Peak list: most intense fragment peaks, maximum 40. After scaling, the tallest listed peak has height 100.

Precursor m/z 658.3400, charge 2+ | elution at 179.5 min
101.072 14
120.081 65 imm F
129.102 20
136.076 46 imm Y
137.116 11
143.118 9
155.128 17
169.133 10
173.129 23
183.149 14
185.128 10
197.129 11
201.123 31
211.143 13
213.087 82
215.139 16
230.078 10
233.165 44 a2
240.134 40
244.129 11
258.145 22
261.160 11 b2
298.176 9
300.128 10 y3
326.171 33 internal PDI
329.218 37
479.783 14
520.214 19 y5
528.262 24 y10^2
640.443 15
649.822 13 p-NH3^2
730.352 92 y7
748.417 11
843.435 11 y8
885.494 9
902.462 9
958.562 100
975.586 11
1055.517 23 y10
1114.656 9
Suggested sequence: LFPDIPIGYSGH
P(correct): 90%
Also possible: nothing close
Molecular formula: C63H90N14O17
Theoretical neutral mass: 1314.6608 Da
Precursor mass error: +3.5 ppm
Share of listed intensity explained: 40%
Protein match: N-acetylneuraminate-9-phosphate synthase (NANS, Q9NR45)
Location: 206-217
Protein's organism: Homo sapiens
Precursor neutral mass: 1314.665 Da

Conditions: The sample analysed here came from Homo sapiens. The data were collected using HCD fragmentation.